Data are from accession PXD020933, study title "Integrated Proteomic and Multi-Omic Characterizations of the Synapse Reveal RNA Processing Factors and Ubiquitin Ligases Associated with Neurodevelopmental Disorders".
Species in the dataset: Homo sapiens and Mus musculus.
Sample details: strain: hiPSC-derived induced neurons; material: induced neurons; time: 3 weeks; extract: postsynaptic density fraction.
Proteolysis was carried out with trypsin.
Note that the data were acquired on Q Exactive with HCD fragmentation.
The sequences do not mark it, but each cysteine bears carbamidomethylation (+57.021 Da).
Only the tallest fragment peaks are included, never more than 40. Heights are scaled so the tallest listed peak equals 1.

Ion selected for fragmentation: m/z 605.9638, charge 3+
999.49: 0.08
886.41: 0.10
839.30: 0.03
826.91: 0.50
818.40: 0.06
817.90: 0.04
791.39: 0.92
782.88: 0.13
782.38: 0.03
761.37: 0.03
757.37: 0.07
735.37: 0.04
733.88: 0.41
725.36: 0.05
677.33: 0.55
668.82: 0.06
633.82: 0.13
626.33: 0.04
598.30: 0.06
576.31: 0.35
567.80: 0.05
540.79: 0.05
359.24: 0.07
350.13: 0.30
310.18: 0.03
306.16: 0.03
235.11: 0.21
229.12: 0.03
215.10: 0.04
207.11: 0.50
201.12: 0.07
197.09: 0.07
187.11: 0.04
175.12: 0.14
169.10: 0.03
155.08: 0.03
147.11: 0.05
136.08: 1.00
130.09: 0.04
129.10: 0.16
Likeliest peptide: YADLSDAANRNHEALR, 99%
Mods: none; Theoretical neutral mass: 1814.8660 Da; Intensity explained: 86%; Bond coverage: 9 of 15; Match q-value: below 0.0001
Annotated peaks: 175.12 = y1 +R, 359.24 = y3 +AL, 540.79 = y9^2, 576.31 = y10^2 +A, 633.82 = y11^2 +D, 677.33 = y12^2 +S, 733.88 = y13^2 +L, 791.39 = y14^2 +D, 826.91 = y15^2 +A, 235.11 = b2 +YA, 350.13 = b3 +D, 567.80 = y10-17^2, 668.82 = y12-17^2, 725.36 = y13-17^2, 782.38 = y14-18^2, 782.88 = y14-17^2, 817.90 = y15-18^2, 818.40 = y15-17^2, 207.11 = a2, 201.12 = int(LS), 229.12 = int(DL), 136.08 = imm(Y)